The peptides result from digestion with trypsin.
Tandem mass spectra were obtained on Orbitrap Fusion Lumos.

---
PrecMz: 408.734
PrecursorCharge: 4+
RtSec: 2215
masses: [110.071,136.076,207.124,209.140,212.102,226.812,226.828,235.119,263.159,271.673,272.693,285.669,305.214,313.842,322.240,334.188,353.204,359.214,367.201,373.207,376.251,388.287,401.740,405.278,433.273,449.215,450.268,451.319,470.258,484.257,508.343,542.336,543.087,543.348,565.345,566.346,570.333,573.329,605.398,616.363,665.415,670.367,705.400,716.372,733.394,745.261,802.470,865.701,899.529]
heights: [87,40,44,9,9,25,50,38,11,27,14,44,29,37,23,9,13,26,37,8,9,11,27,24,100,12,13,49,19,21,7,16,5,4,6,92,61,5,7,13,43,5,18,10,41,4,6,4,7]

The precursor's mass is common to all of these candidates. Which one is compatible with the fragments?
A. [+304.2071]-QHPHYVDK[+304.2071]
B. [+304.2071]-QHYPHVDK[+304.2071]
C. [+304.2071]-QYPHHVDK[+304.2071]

Answer: B ([+304.2071]-QHYPHVDK[+304.2071]). Looking at matched b and y ions, we get 7 for A, 13 for B and 7 for C.

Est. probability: 0.99
Assignments: 110.071 (Imm-H), 136.076 (Imm-Y), 207.124 (int(PH-CO)), 235.119 (int(PH)), 285.669 (b2²⁺), 305.214 (cleaved tag), 334.188 (int(PHV)), 367.201 (b3²⁺), 401.740 (y4²⁺), 405.278 (a1), 433.273 (b1), 449.215 (int(PHVD)), 450.268 (y5²⁺), 451.319 (y1), 484.257 (b5²⁺), 542.336 (a2), 566.346 (y2), 570.333 (b2), 665.415 (y3), 705.400 (a3), 716.372 (b3-NH3), 733.394 (b3), 802.470 (y4), 899.529 (y5)